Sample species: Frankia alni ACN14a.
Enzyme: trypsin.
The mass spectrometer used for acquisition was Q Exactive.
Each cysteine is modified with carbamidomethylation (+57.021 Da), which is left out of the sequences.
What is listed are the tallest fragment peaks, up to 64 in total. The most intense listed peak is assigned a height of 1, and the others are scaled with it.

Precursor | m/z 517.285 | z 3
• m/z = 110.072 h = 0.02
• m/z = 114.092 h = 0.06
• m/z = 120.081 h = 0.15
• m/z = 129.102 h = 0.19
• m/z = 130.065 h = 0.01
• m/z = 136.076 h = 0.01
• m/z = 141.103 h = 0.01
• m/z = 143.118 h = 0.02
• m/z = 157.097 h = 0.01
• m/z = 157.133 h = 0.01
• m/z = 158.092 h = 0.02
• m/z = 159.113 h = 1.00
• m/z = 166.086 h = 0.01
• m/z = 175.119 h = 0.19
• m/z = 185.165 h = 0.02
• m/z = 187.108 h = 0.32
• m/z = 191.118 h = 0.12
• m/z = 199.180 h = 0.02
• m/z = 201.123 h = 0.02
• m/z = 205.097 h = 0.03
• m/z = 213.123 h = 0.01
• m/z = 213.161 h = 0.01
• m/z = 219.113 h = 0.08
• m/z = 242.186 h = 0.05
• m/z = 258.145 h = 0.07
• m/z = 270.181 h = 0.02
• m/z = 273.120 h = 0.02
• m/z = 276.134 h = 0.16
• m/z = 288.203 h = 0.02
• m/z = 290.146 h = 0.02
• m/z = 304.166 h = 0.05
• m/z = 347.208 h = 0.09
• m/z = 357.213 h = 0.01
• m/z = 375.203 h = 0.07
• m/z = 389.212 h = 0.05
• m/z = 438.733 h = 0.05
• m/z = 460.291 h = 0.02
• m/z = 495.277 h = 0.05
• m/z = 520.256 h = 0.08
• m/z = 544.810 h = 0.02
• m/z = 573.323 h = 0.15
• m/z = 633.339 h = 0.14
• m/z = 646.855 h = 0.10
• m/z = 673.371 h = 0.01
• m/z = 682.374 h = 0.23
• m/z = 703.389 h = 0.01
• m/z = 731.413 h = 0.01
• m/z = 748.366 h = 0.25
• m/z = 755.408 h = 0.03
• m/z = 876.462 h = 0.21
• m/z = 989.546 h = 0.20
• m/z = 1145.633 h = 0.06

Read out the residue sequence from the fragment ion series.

The uncharged mass of the precursor at m/z 517.285 (3+) is 1548.833 Da.

In the y series, reading runs from the C-terminus and begins at water plus a proton (19.018):
y1 175.119: +156.101 = R
y2 290.146: +115.027 = D
y3 389.212: +99.066 = V
y4 520.256: +131.044 = M
y5 633.339: +113.083 = L/I
y6 748.366: +115.027 = D
y7 876.462: +128.096 = K
y8 989.546: +113.084 = L/I
y? 1145.633: +156.087 = perhaps R, or G + V (order unknown)
Subtract the last y ion from the whole peptide (MH+): 404.21 = a gap, not read here

From the N-terminus, the b series, with one proton (1.007) as its origin:
b2 187.108: +186.101 = perhaps S + V (order unknown)
b3 258.145: +71.037 = A

Given the precursor mass, the b ion at 258.145 and the y ion at 1145.633 break bonds that are 147.07 apart: F

So far the sequence reads <186.101>AF<156.087>LKDLMVDR, with masses in place of the unread parts. Leu and Ile weigh the same, so both are written L.

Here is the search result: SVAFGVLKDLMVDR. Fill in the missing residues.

SV weighs 186.100, for the gap of 186.101.
GV weighs 156.090, for the gap of 156.087.
Calculated mass 1548.833 Da; observed 1548.833 Da.

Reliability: secure, 99%
Fragment matches: 120.081 is Imm-F | 129.102 is int(GV-CO) | 157.097 is int(GV) | 158.092 is y1-NH3 | 159.113 is a2 | 175.119 is y1 | 185.165 is int(VL-CO) | 187.108 is b2 | 191.118 is int(AF-CO) | 205.097 is int(FG) | 213.161 is int(VL) | 219.113 is int(AF) | 242.186 is int(LK) | 258.145 is b3 | 270.181 is int(GVL) | 273.120 is y2-NH3 | 276.134 is int(AFG) | 290.146 is y2 | 304.166 is int(FGV) | 357.213 is int(LKD) | 375.203 is int(VAFG) | 389.212 is y3 | 438.733 is y7^2+ | 495.277 is y8^2+ | 520.256 is y4 | 544.810 is y9^2+ | 573.323 is y10^2+ | 633.339 is y5 | 646.855 is y11^2+ | 673.371 is y12-H2O^2+ | 682.374 is y12^2+ | 748.366 is y6 | 876.462 is y7 | 989.546 is y8 | 1145.633 is y10